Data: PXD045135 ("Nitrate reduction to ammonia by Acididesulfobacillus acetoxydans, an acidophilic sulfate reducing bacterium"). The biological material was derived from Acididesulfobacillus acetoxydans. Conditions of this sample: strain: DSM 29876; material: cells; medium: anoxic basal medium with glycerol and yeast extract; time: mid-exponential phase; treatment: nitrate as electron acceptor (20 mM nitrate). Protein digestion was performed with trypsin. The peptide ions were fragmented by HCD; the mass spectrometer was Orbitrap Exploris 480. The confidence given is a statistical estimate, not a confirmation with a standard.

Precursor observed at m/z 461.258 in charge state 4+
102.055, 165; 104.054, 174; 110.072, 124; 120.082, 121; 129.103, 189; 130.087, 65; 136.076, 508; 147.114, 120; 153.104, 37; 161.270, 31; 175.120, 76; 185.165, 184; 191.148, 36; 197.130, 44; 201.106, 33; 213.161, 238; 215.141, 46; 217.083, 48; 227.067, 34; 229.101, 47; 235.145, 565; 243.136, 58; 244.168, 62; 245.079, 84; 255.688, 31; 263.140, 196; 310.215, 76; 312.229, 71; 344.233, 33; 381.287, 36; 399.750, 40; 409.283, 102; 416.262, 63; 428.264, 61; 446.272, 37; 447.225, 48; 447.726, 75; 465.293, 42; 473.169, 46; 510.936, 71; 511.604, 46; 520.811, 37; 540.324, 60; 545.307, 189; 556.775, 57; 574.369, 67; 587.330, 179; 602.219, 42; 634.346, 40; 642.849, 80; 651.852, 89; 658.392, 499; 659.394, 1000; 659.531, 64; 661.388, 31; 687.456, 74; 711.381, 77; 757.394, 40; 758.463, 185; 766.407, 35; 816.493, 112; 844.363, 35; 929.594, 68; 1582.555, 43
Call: VLVPMEDEIEIKNGKK
Assignment confidence: near certain
Could also be: nothing close
Chemical formula: C81H140N20O26S
Matched intensity: 36%
Bonds covered: 11 of 15
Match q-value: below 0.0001
Protein: Transcription termination/antitermination protein NusG (nusG, A0A8S0W1Y4)
Location: 38-53
Protein's organism: Acididesulfobacillus acetoxydans
Residues whose order the peaks leave open: V1-L2, D7-E8, N13-K15
Ions assigned:
* 102.055 = immonium E
* 104.054 = immonium M
* 129.103 = y1-H2O
* 130.087 = y1-NH3
* 147.114 = y1
* 185.165 = a2
* 213.161 = b2
* 310.215 = int(LVP)
* 312.229 = b3
* 344.233 = y6^2
* 381.287 = a4
* 399.750 = y7-H2O^2
* 409.283 = b4
* 428.264 = y4-H2O
* 446.272 = y4
* 465.293 = y8^2
* 473.169 = int(PMED)
* 510.936 = y13^3
* 520.811 = y9-H2O^2
* 540.324 = b5
* 574.369 = y5
* 587.330 = y10^2
* 602.219 = int(PMEDE)
* 642.849 = y11-H2O^2
* 651.852 = y11^2
* 687.456 = y6
* 757.394 = y13-NH3^2
* 816.493 = y7
* 929.594 = y8